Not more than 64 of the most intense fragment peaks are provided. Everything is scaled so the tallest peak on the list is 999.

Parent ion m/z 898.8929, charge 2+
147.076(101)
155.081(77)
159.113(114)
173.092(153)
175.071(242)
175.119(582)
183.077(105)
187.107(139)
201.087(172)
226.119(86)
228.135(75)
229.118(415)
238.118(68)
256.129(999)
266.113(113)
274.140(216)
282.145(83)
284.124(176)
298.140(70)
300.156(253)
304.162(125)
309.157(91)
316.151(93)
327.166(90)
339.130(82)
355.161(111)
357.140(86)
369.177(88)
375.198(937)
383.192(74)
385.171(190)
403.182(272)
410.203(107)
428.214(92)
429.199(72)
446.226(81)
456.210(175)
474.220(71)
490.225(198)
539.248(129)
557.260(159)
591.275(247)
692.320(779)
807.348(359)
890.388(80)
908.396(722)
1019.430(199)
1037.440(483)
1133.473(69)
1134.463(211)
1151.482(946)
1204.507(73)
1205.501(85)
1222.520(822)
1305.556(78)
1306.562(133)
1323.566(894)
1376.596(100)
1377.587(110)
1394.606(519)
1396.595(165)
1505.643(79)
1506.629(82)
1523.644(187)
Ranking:
#1 SSVEATANQ(deam)TDTTDAER (confidence 95%)
Mods: deamidation on Q9
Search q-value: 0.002
Observed mass: 1795.771 Da
Order taken from the database: none
Peak identities: y1 175.119; y2 304.162; y3 375.198; y4 490.225; y5 591.275; y6 692.320; y7 807.348; y8 908.396; y9 1037.440; y10 1151.482; y11 1222.520; y12 1323.566; y13 1394.606; y14 1523.644; b2 175.071; b3 274.140; b4 403.182; b5 474.220; y9-18 1019.430; y10-18 1133.473; y10-17 1134.463; y11-18 1204.507; y11-17 1205.501; y12-18 1305.556; y13-18 1376.596; y13-17 1377.587; y14-18 1505.643; y14-17 1506.629; b3-18 256.129; b4-18 385.171; b5-18 456.210; b6-18 557.260; a2 147.076; a5 446.226; prec-17(2+) 890.388; int(AT-18) 155.081; int(SV-28) 159.113; int(AT) 173.092; int(EA-18) 183.077; int(SV) 187.107; int(EA) 201.087; int(VE) 229.118; int(VEA-18) 282.145; int(SVE-18) 298.140; int(VEA) 300.156; int(SVE) 316.151

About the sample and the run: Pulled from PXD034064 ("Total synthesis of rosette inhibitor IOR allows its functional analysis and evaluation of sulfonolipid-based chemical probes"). The digestion used trypsin.